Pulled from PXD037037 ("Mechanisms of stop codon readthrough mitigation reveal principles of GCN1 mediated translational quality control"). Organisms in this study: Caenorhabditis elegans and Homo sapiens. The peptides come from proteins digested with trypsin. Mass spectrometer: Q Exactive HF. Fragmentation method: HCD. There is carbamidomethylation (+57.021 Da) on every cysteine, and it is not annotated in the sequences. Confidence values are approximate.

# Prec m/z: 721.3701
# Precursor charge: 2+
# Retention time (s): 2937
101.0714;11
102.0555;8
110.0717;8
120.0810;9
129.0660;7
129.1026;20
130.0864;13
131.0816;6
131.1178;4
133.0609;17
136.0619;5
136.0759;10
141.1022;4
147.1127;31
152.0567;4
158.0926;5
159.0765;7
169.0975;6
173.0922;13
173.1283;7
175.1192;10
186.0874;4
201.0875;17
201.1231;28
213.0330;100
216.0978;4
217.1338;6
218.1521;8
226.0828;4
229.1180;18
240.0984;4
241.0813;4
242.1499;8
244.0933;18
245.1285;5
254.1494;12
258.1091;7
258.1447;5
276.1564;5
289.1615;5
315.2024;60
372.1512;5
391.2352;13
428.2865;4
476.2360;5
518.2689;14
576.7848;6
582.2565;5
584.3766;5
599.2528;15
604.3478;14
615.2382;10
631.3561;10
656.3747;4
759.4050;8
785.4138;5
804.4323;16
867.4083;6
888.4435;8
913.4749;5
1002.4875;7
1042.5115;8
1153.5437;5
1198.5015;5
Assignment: ASLQEQENNIPAK, 99%
Modified residues: none; Elemental formula: C60H100N18O23; Calculated mass: 1440.7209 Da; Precursor mass error: +3.3 ppm; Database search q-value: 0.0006; Neutral mass: 1440.726 Da
Fragment assignments: 315.2024: y3, 147.1127: y1, 201.1231: y2-17, 129.1026: y1-18, 130.0864: y1-17, 254.1494: b3-18, 101.0714: imm(Q), 102.0555: imm(E), 1042.5115: y9, 218.1521: y2, 159.0765: b2, 131.0816: a2, 576.7848: y10-18^2, 913.4749: y8, 785.4138: y7, 372.1512: internal QEN, 1153.5437: y10-17, 428.2865: y4, 656.3747: y6